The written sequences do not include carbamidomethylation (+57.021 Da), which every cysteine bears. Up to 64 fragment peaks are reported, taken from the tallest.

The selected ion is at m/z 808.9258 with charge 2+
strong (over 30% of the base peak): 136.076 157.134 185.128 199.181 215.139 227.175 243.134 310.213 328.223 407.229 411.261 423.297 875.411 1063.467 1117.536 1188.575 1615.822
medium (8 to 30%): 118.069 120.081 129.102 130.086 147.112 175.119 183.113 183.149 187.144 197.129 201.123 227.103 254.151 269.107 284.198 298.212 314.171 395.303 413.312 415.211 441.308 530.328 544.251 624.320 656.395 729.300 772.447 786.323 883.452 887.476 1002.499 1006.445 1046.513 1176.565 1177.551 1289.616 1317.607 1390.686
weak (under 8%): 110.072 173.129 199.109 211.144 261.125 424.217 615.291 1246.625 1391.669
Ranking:
1. LLTLLGMPYAEHMK (fairly high, 90%)
Mods: none | Molecular formula: C74H121N17O19S2 | Calculated mass: 1615.8466 Da | Matched intensity: 54% | Backbone bonds with an ion: 10 of 13 | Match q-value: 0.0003 | Protein's organism: Brachypodium distachyon | Measured neutral mass: 1615.837 Da | Residues the ladder does not order: P8-Y9, H12-M13
Ion assignments: {"1063.467": "y9+", "875.411": "y7+", "310.213": "b3-H2O+", "328.223": "b3+", "215.139": "internal-LT", "227.175": "b2+", "199.181": "a2+", "136.076": "Y immonium", "423.297": "b4-H2O+", "129.102": "y1-H2O+", "187.144": "internal-LT-CO", "415.211": "y3+", "1176.565": "y10+", "441.308": "b4+", "1006.445": "y8+", "197.129": "internal-LT-H2O", "147.112": "y1+", "544.251": "y4+", "729.300": "internal-PYAEHM", "1390.686": "y12+", "413.312": "a4+", "269.107": "internal-HM", "130.086": "y1-NH3+", "284.198": "internal-LLG", "615.291": "y5+", "261.125": "y2-NH3+", "110.072": "H immonium"}

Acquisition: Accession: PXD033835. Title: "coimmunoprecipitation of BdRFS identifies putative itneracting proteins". Material from Brachypodium distachyon was analysed. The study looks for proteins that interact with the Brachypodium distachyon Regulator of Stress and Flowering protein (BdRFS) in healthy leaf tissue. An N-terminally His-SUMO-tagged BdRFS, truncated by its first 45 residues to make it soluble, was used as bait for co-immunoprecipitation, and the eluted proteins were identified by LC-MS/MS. Experimental condition: material: leaf; health: healthy; extract: co-immunoprecipitation eluate, in-gel trypsin digest. Peptides were generated by digestion with trypsin. The instrument was Q Exactive HF. Note that fragments of known charge are reported as if singly charged.